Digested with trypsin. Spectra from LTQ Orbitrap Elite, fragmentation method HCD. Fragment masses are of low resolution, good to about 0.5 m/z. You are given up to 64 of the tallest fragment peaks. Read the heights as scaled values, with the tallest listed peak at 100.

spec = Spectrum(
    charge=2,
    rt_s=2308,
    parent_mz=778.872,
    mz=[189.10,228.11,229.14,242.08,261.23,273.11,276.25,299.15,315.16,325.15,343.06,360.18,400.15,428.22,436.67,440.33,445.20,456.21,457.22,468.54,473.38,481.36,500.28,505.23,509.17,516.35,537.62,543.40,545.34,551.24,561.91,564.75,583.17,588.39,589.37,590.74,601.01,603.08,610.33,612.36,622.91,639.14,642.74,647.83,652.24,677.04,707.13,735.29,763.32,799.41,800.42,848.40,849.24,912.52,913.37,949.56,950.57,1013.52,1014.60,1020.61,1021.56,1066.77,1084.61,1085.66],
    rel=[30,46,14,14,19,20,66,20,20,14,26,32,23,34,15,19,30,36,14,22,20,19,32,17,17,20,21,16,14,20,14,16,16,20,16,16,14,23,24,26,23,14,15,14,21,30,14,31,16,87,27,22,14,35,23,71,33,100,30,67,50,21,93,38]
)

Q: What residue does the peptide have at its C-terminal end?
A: R, arginine.

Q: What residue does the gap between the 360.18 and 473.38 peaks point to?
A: The two peaks differ by 113.20; this matches leucine or isoleucine (L/I), residue mass 113.08.

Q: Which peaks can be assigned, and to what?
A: 189.10 [b2+] | 228.11 [b3-H2O+] | 276.25 [y2+] | 360.18 [b4+] | 473.38 [b5+] | 505.23 [y4+] | 516.35 [a6+] | 652.24 [y5+] | 735.29 [y13++] | 799.41 [y6+] | 800.42 [y6+ isotope] | 912.52 [y7+] | 913.37 [y7+ isotope] | 1013.52 [y8+] | 1014.60 [y8+ isotope] | 1084.61 [y9+] | 1085.66 [y9+ isotope]

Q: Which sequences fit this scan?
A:
1. STGNLATIFM(ox)NDTR: near certain, 99%

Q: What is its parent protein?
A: Methyl-accepting chemotaxis sensory transducer (Ccel_0287, B8I594, Ruminiclostridium cellulolyticum), residues 88 to 101.

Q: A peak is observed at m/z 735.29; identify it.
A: Assignment for m/z 735.29: y13++, i.e. the last 13 residues (TGNLATIFMNDTR), charge 2+.

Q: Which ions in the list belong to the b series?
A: b2, b4 and b5.